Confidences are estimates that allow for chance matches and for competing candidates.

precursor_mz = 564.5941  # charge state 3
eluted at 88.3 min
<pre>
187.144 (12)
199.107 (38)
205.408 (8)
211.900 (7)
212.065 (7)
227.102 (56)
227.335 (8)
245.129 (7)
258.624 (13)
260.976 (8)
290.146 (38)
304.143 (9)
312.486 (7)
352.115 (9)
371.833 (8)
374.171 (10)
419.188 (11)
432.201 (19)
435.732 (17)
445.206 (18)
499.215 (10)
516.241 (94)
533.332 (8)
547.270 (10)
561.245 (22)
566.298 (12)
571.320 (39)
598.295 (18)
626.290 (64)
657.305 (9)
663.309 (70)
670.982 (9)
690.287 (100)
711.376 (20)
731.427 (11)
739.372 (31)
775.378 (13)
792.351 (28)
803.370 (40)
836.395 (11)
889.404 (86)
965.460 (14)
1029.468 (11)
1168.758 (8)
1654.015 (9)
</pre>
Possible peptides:
1. RM(ox)QEELPEFPEDR 99%
Mods: oxidation on M2
Molecular formula: C71H110N20O26S
Theoretical neutral mass: 1690.7621 Da
Bond coverage: 10 of 12
From protein: Aspartyl/glutamyl-tRNA(Asn/Gln) amidotransferase subunit B (gatB, Q8KAE8)
Position in protein: 288-300
Species: Chlorobaculum tepidum
Ions assigned:
<pre>
187.144 (12) (none)
199.107 (38) (internal PE-CO)
205.408 (8) (none)
211.900 (7) (none)
212.065 (7) (none)
227.102 (56) (internal PE)
227.335 (8) (none)
245.129 (7) (internal FP)
258.624 (13) (y4++)
260.976 (8) (none)
290.146 (38) (y2+)
304.143 (9) (b2+)
312.486 (7) (none)
352.115 (9) (none)
371.833 (8) (none)
374.171 (10) (internal PEF)
419.188 (11) (y3+)
432.201 (19) (b3+)
435.732 (17) (none)
445.206 (18) (y7++)
499.215 (10) (y4-NH3+)
516.241 (94) (y4+)
533.332 (8) (none)
547.270 (10) (none)
561.245 (22) (b4+)
566.298 (12) (none)
571.320 (39) (none)
598.295 (18) (none)
626.290 (64) (b5-CH4SO+)
657.305 (9) (none)
663.309 (70) (y5+)
670.982 (9) (none)
690.287 (100) (b5+)
711.376 (20) (none)
731.427 (11) (none)
739.372 (31) (b6-CH4SO+)
775.378 (13) (a6+)
792.351 (28) (y6+)
803.370 (40) (b6+)
836.395 (11) (none)
889.404 (86) (y7+)
965.460 (14) (none)
1029.468 (11) (b8+)
1168.758 (8) (none)
1654.015 (9) (none)
</pre>

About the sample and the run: The sample is from Chlorobaculum tepidum TLS. Recorded for this sample: material: whole cell lysate; time: 40 hours post incubation. Protease used: trypsin. The fragments were produced by HCD.